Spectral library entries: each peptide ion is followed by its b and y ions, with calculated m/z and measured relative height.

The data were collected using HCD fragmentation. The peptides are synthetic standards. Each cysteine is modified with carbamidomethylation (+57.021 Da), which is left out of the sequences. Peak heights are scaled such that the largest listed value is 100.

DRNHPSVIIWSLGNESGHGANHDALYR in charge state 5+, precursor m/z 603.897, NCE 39
175.119 47 y1
262.122 11 b4²⁺
272.135 5 b2
310.649 5 b5²⁺
338.182 17 y2
354.165 67 b6²⁺
386.178 11 b3
387.698 9 y6²⁺
403.699 69 b7²⁺
404.195 34 y11³⁺
433.206 2 y12³⁺
451.266 12 y3
460.241 100 b8²⁺
508.749 13 y9²⁺
516.783 36 b9²⁺
522.303 72 y4
523.237 72 b4
577.279 26 y10²⁺
605.789 12 y11²⁺
609.823 8 b10²⁺
637.330 34 y5
649.305 25 y12²⁺
653.339 19 b11²⁺
707.322 7 b6
713.827 6 y13²⁺
770.848 6 y14²⁺
774.389 14 y6
799.359 23 y15²⁺
806.390 24 b7
855.901 7 y16²⁺
888.432 15 y7
899.417 8 y17²⁺
919.474 20 b8
959.469 11 y8
1016.491 36 y9
1032.558 12 b9
1153.550 5 y10
1210.571 7 y11
1297.603 4 y12

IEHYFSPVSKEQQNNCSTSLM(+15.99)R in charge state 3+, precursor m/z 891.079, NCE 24
175.119 6 y1
380.193 51 b3
522.270 9 y4
543.256 36 b4
659.327 11 b11²⁺
690.325 29 b5
710.350 10 y6
723.357 11 b12²⁺
777.357 24 b6
787.386 7 b13²⁺
806.364 9 y13²⁺
844.407 7 b14²⁺
849.880 11 y14²⁺
947.941 64 y16²⁺
973.478 12 b8
981.444 9 b16²⁺
984.424 9 y8
991.457 71 y17²⁺
1024.960 6 b17²⁺
1064.991 100 y18²⁺
1098.467 7 y9
1146.523 81 y19²⁺
1215.052 7 y20²⁺
1226.525 8 y10

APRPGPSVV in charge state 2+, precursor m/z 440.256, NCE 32
118.086 37 y1
169.097 1 b2
217.155 14 y2
288.666 4 b6²⁺
325.198 15 b3
332.182 17 b7²⁺
381.716 7 b8²⁺
401.239 2 y4
404.737 1 y8²⁺
422.251 1 b4
458.261 1 y5
479.272 24 b5
555.314 5 y6
576.325 1 b6
663.357 100 b7
711.415 6 y7
762.426 45 b8
808.468 5 y8

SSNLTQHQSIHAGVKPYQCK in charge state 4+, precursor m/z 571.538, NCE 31
147.113 35 y1
175.071 46 b2
289.114 18 b3
307.143 23 y2
348.163 31 y5²⁺
396.538 14 y10³⁺
505.929 11 y13³⁺
525.774 21 y9²⁺
551.616 34 y14³⁺
594.302 41 y15³⁺
594.303 41 y10²⁺
617.302 17 b11²⁺
627.984 100 y16³⁺
665.679 44 y17³⁺
694.361 17 y12²⁺
695.318 52 y5
703.693 94 y18³⁺
732.704 38 y19³⁺
758.390 23 y13²⁺
823.413 16 y6
826.920 25 y14²⁺
941.473 18 y16²⁺
979.503 13 y8

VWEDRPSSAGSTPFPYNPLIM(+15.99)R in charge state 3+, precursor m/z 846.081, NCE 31
175.119 9 y1
286.155 26 b2
322.154 7 y2
323.191 7 y5²⁺
380.213 3 y6²⁺
415.198 3 b3
435.238 8 y3
510.271 71 y8²⁺
514.743 4 b9²⁺
543.254 7 b10²⁺
548.323 3 y4
583.805 9 y9²⁺
586.770 3 b11²⁺
632.331 11 y10²⁺
637.294 2 b12²⁺
645.375 58 y5
682.855 3 y11²⁺
686.326 18 b5
759.418 36 y6
790.401 2 y14²⁺
922.482 21 y7
1019.534 100 y8
1028.480 10 b9
1085.501 22 b10
1126.044 5 y20²⁺
1166.603 11 y9
1172.533 15 b11
1263.655 33 y10
1273.581 49 b12
1517.702 20 b14

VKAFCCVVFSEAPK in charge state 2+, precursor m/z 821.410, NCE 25
147.113 11 y1
228.171 55 b2
244.166 100 y2
299.208 26 b3
315.203 29 y3
531.277 11 y5
678.346 29 y6
771.876 46 y13²⁺
777.414 56 y7
964.474 11 b8
1036.513 13 y9
1196.544 38 y10
1343.612 15 y11
1398.654 30 b12
1414.649 66 y12

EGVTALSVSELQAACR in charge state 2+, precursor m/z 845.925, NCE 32
175.119 13 y1
187.071 14 b2
286.140 12 b3
335.150 12 y2
387.187 4 b4
406.187 13 y3
458.225 13 b5
477.224 20 y4
571.309 8 b6
605.282 14 y5
718.366 24 y6
847.409 19 y7
934.441 79 y8
1033.510 35 y9
1120.542 100 y10
1233.626 53 y11
1304.663 22 y12
1405.710 16 y13

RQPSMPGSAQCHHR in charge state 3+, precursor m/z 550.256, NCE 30
175.119 26 y1
225.122 7 y3²⁺
285.167 8 b2
305.137 6 y4²⁺
312.178 32 y2
369.167 9 y5²⁺
404.685 13 y6²⁺
448.201 9 y7²⁺
449.237 18 y3
469.252 29 b4
525.238 62 y9²⁺
600.292 100 b5
609.267 43 y4
669.296 17 b12²⁺
682.801 6 y12²⁺
737.326 29 y5
737.825 10 b13²⁺
754.366 18 b7
808.363 14 y6
841.398 14 b8
895.395 7 y7
912.436 16 b9
952.417 21 y8
1049.469 31 y9
1200.525 9 b11

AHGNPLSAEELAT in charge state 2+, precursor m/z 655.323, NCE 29
120.066 15 y1
191.103 23 y2
209.103 17 b2
266.125 4 b3
295.656 2 b6²⁺
304.187 3 y3
339.172 4 b7²⁺
374.690 6 b8²⁺
380.168 23 b4
433.229 1 y4
439.212 33 b9²⁺
477.220 3 b5
503.733 50 b10²⁺
560.275 10 b11²⁺
590.305 32 b6
595.794 4 b12²⁺
677.337 20 b7
748.374 24 b8
877.416 30 b9
930.478 2 y9
1006.459 100 b10
1101.542 2 y11
1119.543 25 b11
1190.580 4 b12

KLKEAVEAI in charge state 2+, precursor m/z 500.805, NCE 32
132.102 100 y1
203.139 87 y2
242.186 11 b2
285.684 3 b5²⁺
332.182 5 y3
335.218 9 b6²⁺
370.281 10 b3
399.740 15 b7²⁺
435.258 30 b8²⁺
499.324 7 b4
502.287 1 y5
570.361 24 b5
669.429 46 b6
759.425 12 y7
798.472 70 b7
869.509 67 b8
872.509 9 y8

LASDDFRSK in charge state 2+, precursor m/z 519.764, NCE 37
147.113 14 y1
185.128 44 b2
234.145 5 y2
269.161 5 y4²⁺
272.160 3 b3
326.674 5 y5²⁺
384.188 6 y6²⁺
390.246 5 y3
427.704 28 y7²⁺
463.222 12 y8²⁺
537.314 88 y4
652.341 42 y5
767.368 20 y6
854.400 100 y7
925.437 51 y8

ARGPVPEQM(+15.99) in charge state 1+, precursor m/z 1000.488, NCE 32
228.146 17 b2
285.167 31 b3
481.288 31 b5
520.207 84 y4
707.383 100 b7
835.442 78 b8

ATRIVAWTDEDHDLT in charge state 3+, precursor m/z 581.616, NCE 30
120.066 40 y1
173.092 3 b2
233.150 3 y2
271.176 2 b5²⁺
306.695 3 b6²⁺
329.193 7 b3
399.735 10 b7²⁺
442.277 8 b4
450.259 5 b8²⁺
473.193 5 y8²⁺
485.235 8 y4
541.346 30 b5
566.233 1 y9²⁺
600.262 9 y5
612.383 100 b6
698.336 2 b12²⁺
729.305 9 y6
755.850 63 b13²⁺
798.462 34 b7
812.392 11 b14²⁺
844.332 37 y7
899.510 5 b8
945.380 32 y8
1014.537 3 b9
1131.459 3 y9
1143.579 1 b10
1202.496 2 y10
1258.606 3 b11